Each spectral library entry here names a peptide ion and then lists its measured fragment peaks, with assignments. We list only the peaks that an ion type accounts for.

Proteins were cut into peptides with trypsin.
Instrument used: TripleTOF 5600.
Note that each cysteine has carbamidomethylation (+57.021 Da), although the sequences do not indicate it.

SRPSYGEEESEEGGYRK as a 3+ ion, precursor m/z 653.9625
102.056 8 E immonium
129.102 2 y(1)-H2O
136.076 8 Y immonium
185.092 2 PS internal
189.086 2 ES-CO internal
199.070 2 ES-H2O internal
217.083 4 ES internal
227.112 13 b(2)-NH3
241.081 6 EE-H2O internal
244.142 7 b(2)
259.093 4 EE internal
286.188 6 y(2)-NH3
411.204 3 b(4)-NH3
428.228 5 b(4)
466.282 3 y(3)
523.299 8 y(4)
534.222 3 PSYGE internal
563.291 16 y(5)-NH3
580.320 31 y(5)
591.287 7 b(5)
592.275 3 y(10)(2+)
620.320 4 a(6)
647.956 3 prec-H2O(3+)
648.306 19 b(6)
691.359 5 y(6)-H2O
692.326 5 y(6)-NH3
709.363 27 y(6)
749.358 12 a(7)
777.354 27 b(7)
820.391 5 y(7)-H2O
838.407 13 y(7)
878.397 17 a(8)
889.376 2 b(8)-NH3
906.397 37 b(8)
925.438 17 y(8)
1007.445 8 a(9)
1035.440 25 b(9)
1036.457 3 y(9)-H2O
1054.481 9 y(9)
1094.475 5 a(10)
1104.453 11 b(10)-H2O
1122.454 5 b(10)
1183.518 3 y(10)
1223.522 4 a(11)
1251.510 7 b(11)
1380.533 2 b(12)
1716.741 3 y(15)
1959.875 100 prec
Est. probability: 99%